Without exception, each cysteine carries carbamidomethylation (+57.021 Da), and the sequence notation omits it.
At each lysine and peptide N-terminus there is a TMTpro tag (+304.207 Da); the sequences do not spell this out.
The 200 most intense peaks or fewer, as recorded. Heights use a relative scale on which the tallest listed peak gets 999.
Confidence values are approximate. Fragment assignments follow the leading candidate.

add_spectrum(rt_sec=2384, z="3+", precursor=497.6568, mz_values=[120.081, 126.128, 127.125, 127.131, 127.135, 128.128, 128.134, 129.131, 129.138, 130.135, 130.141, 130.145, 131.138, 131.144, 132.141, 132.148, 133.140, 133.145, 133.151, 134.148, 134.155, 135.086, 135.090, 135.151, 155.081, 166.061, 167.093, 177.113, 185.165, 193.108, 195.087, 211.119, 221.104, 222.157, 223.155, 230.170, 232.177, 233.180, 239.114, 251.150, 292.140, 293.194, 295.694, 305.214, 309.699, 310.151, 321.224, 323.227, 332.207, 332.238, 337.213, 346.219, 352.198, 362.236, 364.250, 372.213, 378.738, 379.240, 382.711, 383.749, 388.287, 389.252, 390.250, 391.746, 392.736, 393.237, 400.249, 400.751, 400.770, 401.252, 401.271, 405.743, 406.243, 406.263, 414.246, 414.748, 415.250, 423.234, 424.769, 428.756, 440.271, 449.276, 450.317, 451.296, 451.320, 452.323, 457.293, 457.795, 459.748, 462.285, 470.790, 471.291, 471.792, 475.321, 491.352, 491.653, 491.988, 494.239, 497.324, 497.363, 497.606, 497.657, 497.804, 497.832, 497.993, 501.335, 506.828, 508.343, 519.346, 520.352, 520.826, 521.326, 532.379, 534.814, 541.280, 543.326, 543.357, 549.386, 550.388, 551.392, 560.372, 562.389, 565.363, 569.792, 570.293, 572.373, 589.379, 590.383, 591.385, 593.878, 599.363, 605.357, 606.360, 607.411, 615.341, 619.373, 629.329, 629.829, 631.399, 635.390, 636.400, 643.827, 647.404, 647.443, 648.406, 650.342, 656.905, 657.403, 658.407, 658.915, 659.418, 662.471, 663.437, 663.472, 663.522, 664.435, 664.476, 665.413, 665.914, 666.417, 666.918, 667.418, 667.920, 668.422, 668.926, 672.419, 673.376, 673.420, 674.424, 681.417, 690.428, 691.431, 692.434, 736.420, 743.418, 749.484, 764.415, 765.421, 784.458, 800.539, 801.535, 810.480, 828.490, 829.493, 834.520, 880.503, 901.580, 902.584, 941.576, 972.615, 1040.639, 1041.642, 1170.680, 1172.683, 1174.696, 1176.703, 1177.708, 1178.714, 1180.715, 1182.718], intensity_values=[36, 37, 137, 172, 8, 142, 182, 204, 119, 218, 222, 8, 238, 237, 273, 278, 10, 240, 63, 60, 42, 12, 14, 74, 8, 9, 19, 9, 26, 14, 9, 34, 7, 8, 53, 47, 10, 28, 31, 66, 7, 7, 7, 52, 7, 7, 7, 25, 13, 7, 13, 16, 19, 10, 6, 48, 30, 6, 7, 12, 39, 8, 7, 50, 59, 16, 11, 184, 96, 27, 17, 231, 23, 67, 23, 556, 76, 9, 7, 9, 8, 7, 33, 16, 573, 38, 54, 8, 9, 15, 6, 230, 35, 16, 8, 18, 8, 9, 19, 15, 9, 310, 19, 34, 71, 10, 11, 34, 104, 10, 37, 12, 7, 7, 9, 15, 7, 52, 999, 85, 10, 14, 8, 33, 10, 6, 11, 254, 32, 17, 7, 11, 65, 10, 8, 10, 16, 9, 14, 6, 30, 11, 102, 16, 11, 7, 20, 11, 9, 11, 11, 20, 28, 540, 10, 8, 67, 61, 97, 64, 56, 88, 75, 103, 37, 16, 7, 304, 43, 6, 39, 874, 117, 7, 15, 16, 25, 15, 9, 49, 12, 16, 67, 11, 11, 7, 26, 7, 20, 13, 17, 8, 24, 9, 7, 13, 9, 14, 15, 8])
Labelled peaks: y1 451.320; y2 550.388; y3 663.472; y3(2+) 332.238; y4 800.539; y4(2+) 400.770; y5 901.580; y5(2+) 451.296; y6 972.615; y7(2+) 543.357; b1 406.263; b2 519.346; b3 590.383; b4 691.431; b5 828.490; b5(2+) 414.748; b6 941.576; b6(2+) 471.291; b7 1040.639; b7(2+) 520.826; y2-18 532.379; b2-18 501.335; b3-18 572.373; b4-18 673.420; b5-18 810.480; b5-18(2+) 405.743; b6-18(2+) 462.285; a2 491.352; a3 562.389; a4 663.437; precursor-18(3+) 491.653; precursor(3+) 497.657; int. TH-28 211.119; int. TH-18 221.104; int. HL-28 223.155; int. TH 239.114; int. HL 251.150; int. ATH-18 292.140; int. ATH 310.151; int. THL 352.198; int. IATH 423.234; intact tag 305.214; tag reporter 126.128; tag reporter 127.125; tag reporter 127.131; tag reporter 127.135; tag reporter 128.128; tag reporter 128.134; tag reporter 129.131; tag reporter 129.138; tag reporter 130.135; tag reporter 130.141; tag reporter 130.145; tag reporter 131.138; tag reporter 131.144; tag reporter 132.141; tag reporter 132.148; tag reporter 133.140; tag reporter 133.145; tag reporter 133.151; tag reporter 134.148; tag reporter 134.155; tag reporter 135.151; y4(2+) iso1 401.271; b5-18(2+) iso1 406.243; b5(2+) iso1 415.250; y1 iso1 452.323; b6(2+) iso1 471.792; precursor-18(3+) iso1 491.988; precursor(3+) iso1 497.993; b2 iso1 520.352; b7(2+) iso1 521.326; y2 iso1 551.392; b3 iso1 591.385; a4 iso1 664.435; y3 iso1 664.476; b4-18 iso1 674.424; b4 iso1 692.434; b5 iso1 829.493; y5 iso1 902.584; b7 iso1 1041.642
ID: TIATHLVK (99%)
Error: +0.6 ppm
Explained intensity: 78%
Backbone bonds with an ion: 7 of 7
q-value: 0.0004
From protein: Eukaryotic translation elongation factor 1 epsilon-1 (Eef1e1, Q9D1M4)
Residues: 46-53
Taxon: Mus musculus
Observed mass: 1489.949 Da

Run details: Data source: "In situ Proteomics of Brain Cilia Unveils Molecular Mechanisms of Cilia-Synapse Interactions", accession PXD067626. Biological source: Mus musculus. Sample details: extract: streptavidin-enriched biotinylated proteins; fraction: fraction 10. Peptides were generated by digestion with trypsin. Fragmentation = HCD.